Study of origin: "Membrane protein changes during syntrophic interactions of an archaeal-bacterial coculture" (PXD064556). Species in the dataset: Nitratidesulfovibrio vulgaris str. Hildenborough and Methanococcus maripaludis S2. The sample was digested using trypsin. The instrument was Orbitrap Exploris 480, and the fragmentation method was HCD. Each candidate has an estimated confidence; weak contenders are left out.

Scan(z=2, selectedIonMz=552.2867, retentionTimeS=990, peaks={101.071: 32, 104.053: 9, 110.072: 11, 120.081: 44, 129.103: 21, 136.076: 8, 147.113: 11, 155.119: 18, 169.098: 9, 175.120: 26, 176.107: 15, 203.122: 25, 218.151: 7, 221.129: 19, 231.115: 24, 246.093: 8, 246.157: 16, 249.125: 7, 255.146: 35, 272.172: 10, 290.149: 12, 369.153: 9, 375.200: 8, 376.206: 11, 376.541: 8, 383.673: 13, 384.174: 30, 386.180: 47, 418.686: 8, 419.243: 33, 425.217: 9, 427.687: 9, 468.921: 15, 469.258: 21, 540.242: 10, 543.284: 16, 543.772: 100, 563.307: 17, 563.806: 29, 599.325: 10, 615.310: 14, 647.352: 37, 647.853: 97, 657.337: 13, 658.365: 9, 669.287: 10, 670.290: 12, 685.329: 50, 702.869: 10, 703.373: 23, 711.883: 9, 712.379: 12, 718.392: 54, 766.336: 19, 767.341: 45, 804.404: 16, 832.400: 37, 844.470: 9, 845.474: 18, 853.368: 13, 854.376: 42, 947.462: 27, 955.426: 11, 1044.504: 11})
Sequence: RGGDLGEFPR
Confidence in the match: high, 99%
Other candidates: none
Modified residues: none
Molecular formula: C47H74N16O15
Monoisotopic mass: 1102.5520 Da
Precursor error: +6.2 ppm
Explained intensity: 38%
Backbone bonds with an ion: 5 of 9
Source protein: Peptidyl-prolyl cis-trans isomerase C (ppiC, Q72C14)
Protein positions: 45-54
Species: Nitratidesulfovibrio vulgaris
Neutral mass: 1102.559 Da
Stretches of unproven order: G2-D4, L5-E7
Peak identities: precursor-NH3 2+ = 543.77; y6 = 718.39; b7 = 685.33; b4 = 386.18; imm. F = 120.08; b8 = 832.40; y2-NH3 = 255.15; y3 = 419.24; y9 = 947.46; y1 = 175.12; precursor-H2O 2+ = 543.28; a8 = 804.40; a7 = 657.34; y2 = 272.17; b4-NH3 = 369.15
Likely also present: FTSPEDYSR, charge 2, m/z 551.25; its peaks: b2 = 249.13; y3 = 425.22; y4 = 540.24; y5 = 669.29; y6 = 766.34; y7 = 853.37